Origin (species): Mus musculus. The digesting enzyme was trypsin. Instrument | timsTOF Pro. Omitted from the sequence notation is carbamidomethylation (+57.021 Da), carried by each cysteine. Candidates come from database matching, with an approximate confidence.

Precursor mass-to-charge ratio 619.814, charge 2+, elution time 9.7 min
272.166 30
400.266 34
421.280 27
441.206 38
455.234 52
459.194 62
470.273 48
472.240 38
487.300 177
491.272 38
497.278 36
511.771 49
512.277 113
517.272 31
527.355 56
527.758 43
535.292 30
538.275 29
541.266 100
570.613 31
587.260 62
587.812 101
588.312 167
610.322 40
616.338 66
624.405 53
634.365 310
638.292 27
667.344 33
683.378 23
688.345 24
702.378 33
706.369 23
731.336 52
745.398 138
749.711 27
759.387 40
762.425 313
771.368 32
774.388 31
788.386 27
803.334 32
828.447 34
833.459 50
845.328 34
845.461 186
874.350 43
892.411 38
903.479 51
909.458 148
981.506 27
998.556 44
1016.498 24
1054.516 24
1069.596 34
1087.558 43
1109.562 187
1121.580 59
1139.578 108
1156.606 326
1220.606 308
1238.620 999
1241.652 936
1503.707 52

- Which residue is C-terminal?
  Arginine [R].

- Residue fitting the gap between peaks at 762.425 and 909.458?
  The peaks are 147.033 apart, matching methionine (M) with oxidation with residue mass 147.035.

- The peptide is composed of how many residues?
  The peptide has 10 residues.

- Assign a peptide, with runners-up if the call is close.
    ESLM(ox)QFSKPR 99%

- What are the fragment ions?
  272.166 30 unassigned
400.266 34 y3
421.280 27 unassigned
441.206 38 unassigned
455.234 52 y7²⁺
459.194 62 b4-H2O
470.273 48 y4-NH3
472.240 38 unassigned
487.300 177 y4
491.272 38 unassigned
497.278 36 unassigned
511.771 49 y8²⁺
512.277 113 unassigned
517.272 31 unassigned
527.355 56 unassigned
527.758 43 unassigned
535.292 30 unassigned
538.275 29 unassigned
541.266 100 unassigned
570.613 31 unassigned
587.260 62 unassigned
587.812 101 parent-CH4SO²⁺
588.312 167 unassigned
610.322 40 unassigned
616.338 66 unassigned
624.405 53 unassigned
634.365 310 y5
638.292 27 unassigned
667.344 33 unassigned
683.378 23 unassigned
688.345 24 unassigned
702.378 33 unassigned
706.369 23 unassigned
731.336 52 unassigned
745.398 138 y6-NH3
749.711 27 unassigned
759.387 40 unassigned
762.425 313 y6
771.368 32 unassigned
774.388 31 unassigned
788.386 27 unassigned
803.334 32 unassigned
828.447 34 unassigned
833.459 50 unassigned
845.328 34 unassigned
845.461 186 y7-CH4SO
874.350 43 unassigned
892.411 38 unassigned
903.479 51 unassigned
909.458 148 y7
981.506 27 unassigned
998.556 44 unassigned
1016.498 24 unassigned
1054.516 24 unassigned
1069.596 34 unassigned
1087.558 43 unassigned
1109.562 187 y9
1121.580 59 unassigned
1139.578 108 unassigned
1156.606 326 unassigned
1220.606 308 unassigned
1238.620 999 parent
1241.652 936 unassigned
1503.707 52 unassigned

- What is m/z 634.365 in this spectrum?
  The peak at m/z 634.365 is y5: the last 5 residues (FSKPR), charge 1+.

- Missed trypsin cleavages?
  No missed cleavages.